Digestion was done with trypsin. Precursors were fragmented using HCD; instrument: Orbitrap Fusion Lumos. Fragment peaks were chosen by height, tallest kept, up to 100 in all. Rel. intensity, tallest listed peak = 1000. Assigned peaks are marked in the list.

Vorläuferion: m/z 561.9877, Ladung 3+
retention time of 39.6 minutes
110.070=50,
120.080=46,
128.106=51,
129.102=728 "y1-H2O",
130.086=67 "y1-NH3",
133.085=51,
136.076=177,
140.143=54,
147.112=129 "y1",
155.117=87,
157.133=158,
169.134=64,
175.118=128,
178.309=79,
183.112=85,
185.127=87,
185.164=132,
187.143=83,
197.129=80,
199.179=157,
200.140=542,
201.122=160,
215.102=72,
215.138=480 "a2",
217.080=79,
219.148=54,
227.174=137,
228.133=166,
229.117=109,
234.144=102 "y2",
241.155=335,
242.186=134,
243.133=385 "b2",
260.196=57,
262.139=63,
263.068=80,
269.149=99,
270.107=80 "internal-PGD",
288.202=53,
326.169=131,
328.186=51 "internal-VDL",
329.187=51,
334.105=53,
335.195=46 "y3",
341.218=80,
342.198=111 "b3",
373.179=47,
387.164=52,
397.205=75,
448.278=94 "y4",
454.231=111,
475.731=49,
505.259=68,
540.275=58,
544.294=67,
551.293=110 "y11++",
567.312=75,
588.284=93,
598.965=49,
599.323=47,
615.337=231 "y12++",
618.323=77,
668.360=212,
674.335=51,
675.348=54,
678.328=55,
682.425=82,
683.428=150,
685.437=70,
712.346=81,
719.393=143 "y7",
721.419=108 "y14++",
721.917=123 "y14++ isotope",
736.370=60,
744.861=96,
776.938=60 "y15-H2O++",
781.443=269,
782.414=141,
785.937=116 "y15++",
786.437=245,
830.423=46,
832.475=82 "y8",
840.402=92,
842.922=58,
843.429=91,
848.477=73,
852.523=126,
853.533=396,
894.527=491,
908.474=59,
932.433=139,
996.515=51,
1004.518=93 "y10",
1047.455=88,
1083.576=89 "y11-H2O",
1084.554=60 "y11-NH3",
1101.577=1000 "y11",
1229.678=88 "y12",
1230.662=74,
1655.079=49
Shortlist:
  IEVIKPGDLGVDLTSK | 99%
Elemental formula: C75H130N18O25
Theoretical neutral mass: 1682.9455 Da
Precursor mass error: -2.5 ppm
Bonds covered: 12 of 15
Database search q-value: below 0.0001
Precursor neutral mass: 1682.941 Da